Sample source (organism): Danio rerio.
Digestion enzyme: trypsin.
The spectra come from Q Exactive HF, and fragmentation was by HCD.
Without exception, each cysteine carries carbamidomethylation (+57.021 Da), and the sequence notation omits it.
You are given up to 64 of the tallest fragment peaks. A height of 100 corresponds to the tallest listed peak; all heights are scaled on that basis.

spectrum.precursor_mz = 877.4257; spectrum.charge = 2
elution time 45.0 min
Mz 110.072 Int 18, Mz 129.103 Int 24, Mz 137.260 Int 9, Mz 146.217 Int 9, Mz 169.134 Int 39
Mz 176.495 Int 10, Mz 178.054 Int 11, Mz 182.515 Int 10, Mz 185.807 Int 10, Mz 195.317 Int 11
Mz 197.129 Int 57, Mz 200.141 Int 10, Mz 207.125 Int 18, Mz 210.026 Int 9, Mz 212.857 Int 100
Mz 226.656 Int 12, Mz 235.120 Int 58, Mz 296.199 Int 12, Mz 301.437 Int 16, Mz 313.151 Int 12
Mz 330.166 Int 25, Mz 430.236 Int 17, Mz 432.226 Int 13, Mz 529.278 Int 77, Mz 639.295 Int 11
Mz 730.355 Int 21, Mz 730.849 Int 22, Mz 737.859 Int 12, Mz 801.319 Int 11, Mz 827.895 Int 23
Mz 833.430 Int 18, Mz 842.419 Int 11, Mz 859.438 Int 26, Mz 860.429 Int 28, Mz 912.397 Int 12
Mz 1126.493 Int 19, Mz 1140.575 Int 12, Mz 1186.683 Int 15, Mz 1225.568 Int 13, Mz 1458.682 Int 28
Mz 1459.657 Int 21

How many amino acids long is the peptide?
It contains 15 residues.

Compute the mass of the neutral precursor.
1752.837 Da, from (m/z − 1.00728) × 2.

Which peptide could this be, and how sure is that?
* VPVNDEEQTNVPHIY [0.99]

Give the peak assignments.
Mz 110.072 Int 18 imm H, Mz 129.103 Int 24 ?, Mz 137.260 Int 9 ?, Mz 146.217 Int 9 ?, Mz 169.134 Int 39 a2
Mz 176.495 Int 10 ?, Mz 178.054 Int 11 ?, Mz 182.515 Int 10 ?, Mz 185.807 Int 10 ?, Mz 195.317 Int 11 ?
Mz 197.129 Int 57 b2, Mz 200.141 Int 10 ?, Mz 207.125 Int 18 ?, Mz 210.026 Int 9 ?, Mz 212.857 Int 100 ?
Mz 226.656 Int 12 ?, Mz 235.120 Int 58 ?, Mz 296.199 Int 12 b3, Mz 301.437 Int 16 ?, Mz 313.151 Int 12 ?
Mz 330.166 Int 25 ?, Mz 430.236 Int 17 ?, Mz 432.226 Int 13 y3, Mz 529.278 Int 77 y4, Mz 639.295 Int 11 ?
Mz 730.355 Int 21 b13^2+, Mz 730.849 Int 22 ?, Mz 737.859 Int 12 ?, Mz 801.319 Int 11 ?, Mz 827.895 Int 23 y14^2+
Mz 833.430 Int 18 ?, Mz 842.419 Int 11 ?, Mz 859.438 Int 26 ?, Mz 860.429 Int 28 ?, Mz 912.397 Int 12 ?
Mz 1126.493 Int 19 b10, Mz 1140.575 Int 12 ?, Mz 1186.683 Int 15 ?, Mz 1225.568 Int 13 b11, Mz 1458.682 Int 28 ?
Mz 1459.657 Int 21 b13

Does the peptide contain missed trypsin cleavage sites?
There are none.

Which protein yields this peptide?
thioredoxin-disulfide reductase (NADPH) (txnrd3, A0A8M1PCD1), residues 419 to 433.